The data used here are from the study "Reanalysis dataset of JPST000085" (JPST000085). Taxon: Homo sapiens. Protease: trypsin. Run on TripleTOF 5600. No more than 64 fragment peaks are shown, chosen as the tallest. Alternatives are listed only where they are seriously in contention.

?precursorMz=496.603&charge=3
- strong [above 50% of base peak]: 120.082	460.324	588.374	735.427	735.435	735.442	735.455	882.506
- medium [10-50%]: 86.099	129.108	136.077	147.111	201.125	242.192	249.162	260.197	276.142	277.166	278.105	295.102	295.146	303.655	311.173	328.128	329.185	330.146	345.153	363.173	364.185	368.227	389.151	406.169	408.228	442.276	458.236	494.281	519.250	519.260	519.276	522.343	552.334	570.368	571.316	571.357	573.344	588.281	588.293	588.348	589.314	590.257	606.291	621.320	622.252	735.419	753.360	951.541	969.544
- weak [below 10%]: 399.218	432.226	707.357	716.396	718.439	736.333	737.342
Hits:
#1 IYNQSFFQSLLK	very high
Modified residues: none
Molecular formula: C71H106N16O19
Calculated mass: 1486.7820 Da
Bonds covered: 6 of 11
Protein: [F-actin]-monooxygenase MICAL1 (MICAL1, Q8TDZ2)
Position in protein: 264-275
Protein's organism: Homo sapiens
Residues the ladder does not order: I1-Q4, Q8-L10
Peak labels: {"imm L/I": 86.099, "imm F": 120.082, "imm Y": 136.077, "y1": 147.111, "int SL": 201.125, "a2": 249.162, "y2": 260.197, "int FF": 295.146, "int QSL-H2O": 311.173, "int QSL": 329.185, "y6(2+)": 368.227, "b4": 519.260, "y5-H2O": 570.368, "b5-H2O": 588.281, "y5": 588.374, "b5": 606.291, "y6": 735.442, "b6-NH3": 736.333, "b6": 753.360, "y7": 882.506, "y8-H2O": 951.541, "y8": 969.544}